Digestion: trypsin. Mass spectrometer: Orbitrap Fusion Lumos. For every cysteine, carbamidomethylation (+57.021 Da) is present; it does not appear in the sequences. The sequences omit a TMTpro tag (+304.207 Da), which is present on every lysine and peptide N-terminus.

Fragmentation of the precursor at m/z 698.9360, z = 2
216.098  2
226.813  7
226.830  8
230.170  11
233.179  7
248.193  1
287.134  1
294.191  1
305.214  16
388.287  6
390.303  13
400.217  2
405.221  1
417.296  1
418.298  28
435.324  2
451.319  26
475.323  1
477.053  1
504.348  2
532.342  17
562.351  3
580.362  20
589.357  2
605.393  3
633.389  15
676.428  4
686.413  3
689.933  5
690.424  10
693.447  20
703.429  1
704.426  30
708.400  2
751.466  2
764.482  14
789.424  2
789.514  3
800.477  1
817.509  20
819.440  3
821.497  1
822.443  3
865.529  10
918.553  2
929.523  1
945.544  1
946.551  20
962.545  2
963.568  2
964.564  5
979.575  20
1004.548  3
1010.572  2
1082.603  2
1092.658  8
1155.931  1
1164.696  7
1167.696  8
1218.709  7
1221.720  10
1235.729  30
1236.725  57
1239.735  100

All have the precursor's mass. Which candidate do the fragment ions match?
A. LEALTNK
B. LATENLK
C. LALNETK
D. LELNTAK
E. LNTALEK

E. Count the b and y ions that match: 4 for A, 4 for B, 4 for C, 4 for D and 12 for E.

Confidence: 0.99
Annotated peaks:
- NT internal, 216.098
- NTA internal, 287.134
- whole tag, 305.214
- a1, 390.303
- NTAL internal, 400.217
- b1, 418.298
- y1, 451.319
- a2, 504.348
- b2, 532.342
- y2-H2O, 562.351
- y2, 580.362
- a3, 605.393
- b3, 633.389
- a4, 676.428
- b4-H2O, 686.413
- p-H2O^2, 689.933
- p-NH3^2, 690.424
- y3, 693.447
- b4, 704.426
- y4, 764.482
- a5, 789.514
- b5-NH3, 800.477
- b5, 817.509
- y5, 865.529
- a6, 918.553
- b6-NH3, 929.523
- b6, 946.551
- y6-NH3, 962.545
- y6, 979.575